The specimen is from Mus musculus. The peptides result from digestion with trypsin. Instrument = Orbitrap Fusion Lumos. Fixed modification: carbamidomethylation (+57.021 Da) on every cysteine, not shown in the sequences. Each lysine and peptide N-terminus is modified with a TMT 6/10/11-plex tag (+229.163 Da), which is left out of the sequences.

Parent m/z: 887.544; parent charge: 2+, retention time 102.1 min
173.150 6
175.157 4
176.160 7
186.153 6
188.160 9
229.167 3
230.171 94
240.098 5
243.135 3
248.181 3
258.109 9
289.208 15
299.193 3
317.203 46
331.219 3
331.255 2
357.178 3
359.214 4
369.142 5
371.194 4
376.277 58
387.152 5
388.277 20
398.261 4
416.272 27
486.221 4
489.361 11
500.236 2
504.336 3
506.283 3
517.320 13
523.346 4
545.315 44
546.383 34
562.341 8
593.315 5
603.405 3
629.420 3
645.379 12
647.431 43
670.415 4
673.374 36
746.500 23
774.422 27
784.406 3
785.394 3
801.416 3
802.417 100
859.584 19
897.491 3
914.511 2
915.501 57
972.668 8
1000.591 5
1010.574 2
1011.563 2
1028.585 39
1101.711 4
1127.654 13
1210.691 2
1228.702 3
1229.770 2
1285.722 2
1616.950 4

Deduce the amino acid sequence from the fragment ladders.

Converting the precursor at m/z 887.544 (2+) to neutral mass gives 1773.073 Da.

y series, read from the C-terminus, beginning at water plus a proton (19.018):
y1 376.277: +357.259 = K(+229.16)
y2 489.361: +113.084 = L/I
y3 546.383: +57.022 = G
y4 647.431: +101.048 = T
y5 746.500: +99.069 = V
y6 859.584: +113.084 = L/I
y7 972.668: +113.084 = L/I
y8 1101.711: +129.043 = E
y9 1229.770: +128.059 = Q
From the last y ion to the whole peptide (MH+): 544.31 = a gap of unknown composition

Beginning at a proton (1.007), read the b ions from the N-terminus:
b1 317.203: +316.196 = S with the terminal +229.16
b2 416.272: +99.069 = V
b3 545.315: +129.043 = E
b4 673.374: +128.059 = Q
b5 802.417: +129.043 = E
b6 915.501: +113.084 = L/I
b7 1028.585: +113.084 = L/I
b8 1127.654: +99.069 = V
b9 1228.702: +101.048 = T
b10 1285.722: +57.020 = G
MH+ minus water minus the last b ion: 470.35 = a gap consistent with K(+229.16) + L/I

Spectrum assigned to SVEQEILVTGIK (calc. 1773.065 Da). The mass differences alone cannot distinguish L from I.

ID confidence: firm
Explained peaks: 376.277 y_1, 489.361 y_2, 546.383 y_3, 647.431 y_4, 746.500 y_5, 859.584 y_6, 972.668 y_7, 1101.711 y_8, 1229.770 y_9, 317.203 b_1, 416.272 b_2, 545.315 b_3, 673.374 b_4, 802.417 b_5, 915.501 b_6, 1028.585 b_7, 1127.654 b_8, 1228.702 b_9, 1285.722 b_10, 629.420 y_4-H2O, 398.261 b_2-H2O, 784.406 b_5-H2O, 785.394 b_5-NH3, 897.491 b_6-H2O, 1010.574 b_7-H2O, 1011.563 b_7-NH3, 1210.691 b_9-H2O, 289.208 a_1, 388.277 a_2, 517.320 a_3, 645.379 a_4, 774.422 a_5, 1000.591 a_7, 240.098 internal EQ-H2O, 243.135 internal EI, 258.109 internal EQ, 357.178 internal VEQ, 369.142 internal EQE-H2O, 371.194 internal QEI, 387.152 internal EQE, 486.221 internal VEQE, 500.236 internal EQEI, 230.171 cleaved tag